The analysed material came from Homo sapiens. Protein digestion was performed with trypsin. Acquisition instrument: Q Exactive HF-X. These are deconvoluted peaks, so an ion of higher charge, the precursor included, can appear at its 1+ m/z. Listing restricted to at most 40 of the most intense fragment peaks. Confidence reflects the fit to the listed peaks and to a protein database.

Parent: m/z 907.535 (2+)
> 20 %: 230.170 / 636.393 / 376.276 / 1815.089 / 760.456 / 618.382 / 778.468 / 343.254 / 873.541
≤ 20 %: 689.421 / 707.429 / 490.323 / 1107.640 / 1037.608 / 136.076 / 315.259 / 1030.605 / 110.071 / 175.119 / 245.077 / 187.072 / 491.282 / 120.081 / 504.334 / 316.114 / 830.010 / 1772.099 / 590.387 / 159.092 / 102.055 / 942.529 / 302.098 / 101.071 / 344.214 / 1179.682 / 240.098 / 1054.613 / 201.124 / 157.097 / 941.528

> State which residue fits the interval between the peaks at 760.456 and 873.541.
For a gap of 113.085, the match is leucine or isoleucine (L/I), with residue mass 113.084.

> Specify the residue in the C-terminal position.
Lysine, symbol K.

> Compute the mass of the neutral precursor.
With 1.00728 as the proton mass, (m/z − 1.00728) × 2 = 1813.055 Da.

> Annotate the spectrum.
101.071 -> imm. Q, 120.081 -> imm. F, 136.076 -> imm. Y, 230.170 -> tag ion, 315.259 -> a1, 343.254 -> b1, 376.276 -> y1, 490.323 -> b2, 590.387 -> a3, 618.382 -> b3, 636.393 -> y3, 689.421 -> b4, 707.429 -> y4, 760.456 -> b5, 778.468 -> y5, 873.541 -> b6, 941.528 -> y6, 1054.613 -> y7, 1107.640 -> b8

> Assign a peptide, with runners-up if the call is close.
[TMT6plex]-IFQAALYAAPYK[TMT6plex] (confident)